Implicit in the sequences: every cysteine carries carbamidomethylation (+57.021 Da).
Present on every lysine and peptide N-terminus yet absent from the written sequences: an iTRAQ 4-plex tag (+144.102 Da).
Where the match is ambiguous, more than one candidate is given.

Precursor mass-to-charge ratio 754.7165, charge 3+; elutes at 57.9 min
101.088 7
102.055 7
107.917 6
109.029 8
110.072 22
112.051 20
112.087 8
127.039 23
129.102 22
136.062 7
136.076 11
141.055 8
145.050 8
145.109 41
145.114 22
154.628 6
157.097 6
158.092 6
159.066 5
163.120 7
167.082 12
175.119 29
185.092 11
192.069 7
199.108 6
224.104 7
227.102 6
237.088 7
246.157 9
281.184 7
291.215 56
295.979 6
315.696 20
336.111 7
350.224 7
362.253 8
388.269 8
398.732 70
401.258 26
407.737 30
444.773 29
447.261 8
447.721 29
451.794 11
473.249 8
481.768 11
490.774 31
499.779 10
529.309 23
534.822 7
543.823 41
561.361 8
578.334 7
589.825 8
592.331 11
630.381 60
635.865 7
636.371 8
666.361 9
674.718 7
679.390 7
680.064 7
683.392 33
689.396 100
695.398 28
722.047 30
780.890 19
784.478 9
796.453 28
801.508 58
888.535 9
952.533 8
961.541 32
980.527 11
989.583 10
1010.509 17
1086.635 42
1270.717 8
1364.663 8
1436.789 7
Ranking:
1. SGKS[Phospho]PS[Phospho]PSPTSPGSLRK	85%
2. SGKS[Phospho]PSPS[Phospho]PTSPGSLRK	15%
The peaks do not settle the modification site.
Formula: C82[13C]9H158N25[15N]3O34P2
Error: +4.1 ppm
Matched intensity: 38%
Measured neutral mass: 2261.128 Da
Peak annotations (best match):
ion	m/z
immonium R-NH3	112.09
intact tag	145.11
b3^2	281.18
y1	291.22
b4-H3PO4^2	315.70
y6^2	401.26
y7^2	444.77
b6-H3PO4^2	447.72
y9-H2O^2	534.82
y9^2	543.82
b3	561.36
y10-H2O^2	578.33
b4-H3PO4	630.38
y11^2	635.87
y11^2+i	636.37
precursor-H3PO4^3	722.05
y6-NH3	784.48
y6	801.51
y7	888.54
y8	989.58
y9	1086.64
y11	1270.72
y13-H3PO4	1436.79

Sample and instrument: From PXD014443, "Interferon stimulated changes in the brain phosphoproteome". Source species: Mus musculus. Sample conditions: material: primary astrocytes; extract: singly phosphorylated peptides; fraction: 2. Proteolytic enzyme: trypsin. These spectra were measured on Q Exactive.